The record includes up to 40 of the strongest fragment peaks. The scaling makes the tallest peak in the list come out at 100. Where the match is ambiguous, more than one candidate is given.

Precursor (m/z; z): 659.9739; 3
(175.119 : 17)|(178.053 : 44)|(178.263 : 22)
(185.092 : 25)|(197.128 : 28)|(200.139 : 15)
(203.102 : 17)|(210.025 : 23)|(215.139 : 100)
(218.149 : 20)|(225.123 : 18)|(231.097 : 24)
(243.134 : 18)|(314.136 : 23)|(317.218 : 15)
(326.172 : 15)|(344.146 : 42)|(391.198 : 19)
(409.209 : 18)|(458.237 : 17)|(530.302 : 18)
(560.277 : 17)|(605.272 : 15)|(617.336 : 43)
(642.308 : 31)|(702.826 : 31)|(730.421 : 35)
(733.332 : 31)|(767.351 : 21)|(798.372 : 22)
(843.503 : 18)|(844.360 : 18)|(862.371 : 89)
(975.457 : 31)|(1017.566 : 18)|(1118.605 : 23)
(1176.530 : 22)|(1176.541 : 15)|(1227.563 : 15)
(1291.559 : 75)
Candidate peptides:
* ELTTEIDSNIEQM[Oxidation]SSHK, secure, 99%
Chemical formula: C80H132N22O34S
Calculated monoisotopic mass: 1976.8997 Da
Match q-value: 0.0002
From protein: Keratin, type I cytoskeletal 10 (Krt10, P02535)
Neutral mass: 1976.900 Da
Residues the ladder does not order: E1-L2, S8-N9, S14-K17
Identified fragments: y4 = 458.237, y5 = 605.272, y6 = 733.332, y7 = 862.371, y8 = 975.457, y10 = 1176.530, y11 = 1291.559, y12²⁺ = 702.826, y13²⁺ = 767.351, b2 = 243.134, y7-CH4SO = 798.372, y7-H2O = 844.360, b2-H2O = 225.123, b3-H2O = 326.172, b11-H2O = 1227.563, a2 = 215.139, int(TT-H2O) = 185.092, int(TT) = 203.102, int(TE) = 231.097

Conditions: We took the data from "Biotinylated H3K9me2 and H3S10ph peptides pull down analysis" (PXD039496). Sample origin: Mus musculus. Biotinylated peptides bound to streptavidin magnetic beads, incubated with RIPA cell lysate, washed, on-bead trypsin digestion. Sample details: strain: EGFP-SSC cell line; material: spermatogonial stem cell lysate; treatment: H3K9me2 peptide bait; time: 48 h differentiation co-culture; extract: biotin-streptavidin peptide pull-down, on-bead digest. The peptides result from digestion with trypsin. Spectra were acquired on Orbitrap Fusion Lumos. The software merged each recognised isotope cluster into one peak at charge 1.